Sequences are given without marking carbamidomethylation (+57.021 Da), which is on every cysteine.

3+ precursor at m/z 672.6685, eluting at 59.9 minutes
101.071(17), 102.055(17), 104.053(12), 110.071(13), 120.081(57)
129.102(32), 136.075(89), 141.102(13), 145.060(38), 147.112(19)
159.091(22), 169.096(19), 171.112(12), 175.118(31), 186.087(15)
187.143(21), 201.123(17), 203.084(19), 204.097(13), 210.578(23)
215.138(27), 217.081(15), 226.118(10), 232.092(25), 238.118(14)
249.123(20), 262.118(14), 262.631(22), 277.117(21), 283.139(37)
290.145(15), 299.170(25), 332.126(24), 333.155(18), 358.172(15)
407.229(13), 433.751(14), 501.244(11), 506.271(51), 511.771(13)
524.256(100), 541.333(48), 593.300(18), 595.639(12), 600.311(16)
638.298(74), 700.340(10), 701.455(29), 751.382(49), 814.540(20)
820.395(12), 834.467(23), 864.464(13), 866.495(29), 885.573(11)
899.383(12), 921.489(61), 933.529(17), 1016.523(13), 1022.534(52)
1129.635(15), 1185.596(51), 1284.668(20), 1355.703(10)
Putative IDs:
1. SGSPANFAVYTGLLNPHDR | very high, 99%
PTMs: none
Error: -1.2 ppm
Intensity explained: 57%
Cleavages seen: 13 of 18
Assignments:
mz,ion
524.256,y4
136.075,imm. Y
638.298,y5
921.489,y8
120.081,imm. F
1022.534,y9
1185.596,y10
751.382,y6
145.060,b2
283.139,internal PAN
175.118,y1
232.092,b3
262.631,y4^2
1284.668,y11
169.096,internal PA
333.155,internal ANF
593.300,y10^2
600.311,internal PANFAV
186.087,internal AN
290.145,y2
262.118,internal NF
864.464,y7
110.071,imm. H
204.097,a3
511.771,y9^2
141.102,internal PA-CO
595.639,y16^3
171.112,internal AV
501.244,internal PANFA
1355.703,y12

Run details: The biological source of the sample is Actinia fragacea. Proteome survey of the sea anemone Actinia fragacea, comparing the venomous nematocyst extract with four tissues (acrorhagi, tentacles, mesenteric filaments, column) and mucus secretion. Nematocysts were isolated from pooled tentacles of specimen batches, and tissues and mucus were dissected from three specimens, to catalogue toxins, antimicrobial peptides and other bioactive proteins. Sample conditions: material: nematocysts; extract: SDT buffer protein extract, trypsin digest. Proteins were digested with trypsin. MS used: Q Exactive HF.